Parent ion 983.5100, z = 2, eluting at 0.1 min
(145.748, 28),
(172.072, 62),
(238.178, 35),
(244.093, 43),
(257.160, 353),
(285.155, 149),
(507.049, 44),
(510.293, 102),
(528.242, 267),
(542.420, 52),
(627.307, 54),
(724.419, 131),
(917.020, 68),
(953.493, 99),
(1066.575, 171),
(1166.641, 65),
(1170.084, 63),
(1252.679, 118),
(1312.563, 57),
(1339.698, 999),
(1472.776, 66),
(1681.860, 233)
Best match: (cam)-NLNEVSSVINDTISYLK [85%]
Modifications: carbamidomethylation on the N-terminus
Mass error: -0.0 ppm
Backbone bonds with an ion: 9 of 16
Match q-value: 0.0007
Neutral mass: 1965.005 Da
Order not shown by the fragments: N3-E4, S7-V8, N10-D11, T12-I13, S14-K17
Labelled peaks: y4+ = 510.293, y6+ = 724.419, y8+ = 953.493, y9+ = 1066.575, y11+ = 1252.679, y12+ = 1339.698, y15+ = 1681.860, b1+ = 172.072, b2+ = 285.155, b4+ = 528.242, b5+ = 627.307, a2+ = 257.160, internal-NE = 244.093

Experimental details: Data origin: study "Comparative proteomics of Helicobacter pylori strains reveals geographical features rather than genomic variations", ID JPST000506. Conditions of this sample: organism: Helicobacter pylori. The protein sample was treated with trypsin for digestion.